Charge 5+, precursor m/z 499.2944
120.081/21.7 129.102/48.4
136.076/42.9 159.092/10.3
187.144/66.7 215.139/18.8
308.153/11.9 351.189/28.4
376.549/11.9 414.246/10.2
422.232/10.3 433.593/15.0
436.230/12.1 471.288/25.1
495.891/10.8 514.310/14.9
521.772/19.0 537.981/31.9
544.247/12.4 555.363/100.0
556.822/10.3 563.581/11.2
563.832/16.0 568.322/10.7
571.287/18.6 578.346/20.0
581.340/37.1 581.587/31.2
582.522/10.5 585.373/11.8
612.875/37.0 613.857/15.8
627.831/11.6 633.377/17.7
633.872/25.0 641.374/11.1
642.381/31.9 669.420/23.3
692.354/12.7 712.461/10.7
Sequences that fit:
1) RGHYTIGKEIIDPVLDRIRKL | 0.90
Molecular formula: C112H190N34O30 | Precursor error: -1.2 ppm | Explained intensity: 35% | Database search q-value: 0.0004 | From protein: Tubulin alpha-4A chain (TUBA4A, P68366) | Order not shown by the fragments: R1-H3, Y4-T5, I6-E9, P13-L21
Annotation:
Y immonium 136.076
b5^2+ 308.153
b3 351.189
prec-NH3^5+ 495.891
b9^2+ 521.772
y9^2+ 555.363
int(PVLDR) 581.340
y10^2+ 612.875
y11^2+ 669.420

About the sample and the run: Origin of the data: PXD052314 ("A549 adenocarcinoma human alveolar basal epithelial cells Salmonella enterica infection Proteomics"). The study covers Escherichia coli and Homo sapiens. The sample: strain: A549; material: cells. No enzymatic digestion preceded the measurement of these peptides. Instrument: Orbitrap Exploris 480; fragmentation: HCD.